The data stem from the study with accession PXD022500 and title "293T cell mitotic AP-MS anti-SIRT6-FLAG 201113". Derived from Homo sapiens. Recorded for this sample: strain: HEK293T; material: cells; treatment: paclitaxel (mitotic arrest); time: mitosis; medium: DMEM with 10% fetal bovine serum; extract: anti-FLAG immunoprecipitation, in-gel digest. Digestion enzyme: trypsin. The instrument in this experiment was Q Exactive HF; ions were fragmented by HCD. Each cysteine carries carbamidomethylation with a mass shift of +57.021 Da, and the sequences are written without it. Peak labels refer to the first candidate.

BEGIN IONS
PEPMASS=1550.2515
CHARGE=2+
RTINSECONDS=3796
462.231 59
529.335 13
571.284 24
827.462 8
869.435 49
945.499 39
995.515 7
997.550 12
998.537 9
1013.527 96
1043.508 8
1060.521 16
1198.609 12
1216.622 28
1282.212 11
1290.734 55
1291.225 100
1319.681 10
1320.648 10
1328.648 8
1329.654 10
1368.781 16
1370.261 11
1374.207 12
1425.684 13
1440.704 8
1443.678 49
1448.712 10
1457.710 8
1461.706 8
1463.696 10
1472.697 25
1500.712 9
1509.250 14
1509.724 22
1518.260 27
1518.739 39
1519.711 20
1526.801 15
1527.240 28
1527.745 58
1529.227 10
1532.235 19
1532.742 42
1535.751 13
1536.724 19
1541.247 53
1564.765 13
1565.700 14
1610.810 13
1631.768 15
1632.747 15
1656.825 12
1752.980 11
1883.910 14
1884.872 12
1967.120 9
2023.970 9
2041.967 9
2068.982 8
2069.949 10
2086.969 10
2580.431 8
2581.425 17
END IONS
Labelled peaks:
462.231: y4
571.284: b5
945.499: y9
995.515: b9-H2O
1013.527: b9
1043.508: y10-NH3
1060.521: y10
1198.609: y11-H2O
1216.622: y11
1328.648: b11
1329.654: b11 13C
1443.678: b12
1448.712: y25-NH3++
1541.247: p-H2O++
1656.825: y15
2069.949: y18-NH3
2086.969: y18
Candidate sequences:
- GELRDTILDWEDS[Formyl]LPDRDLALADEASR: 35%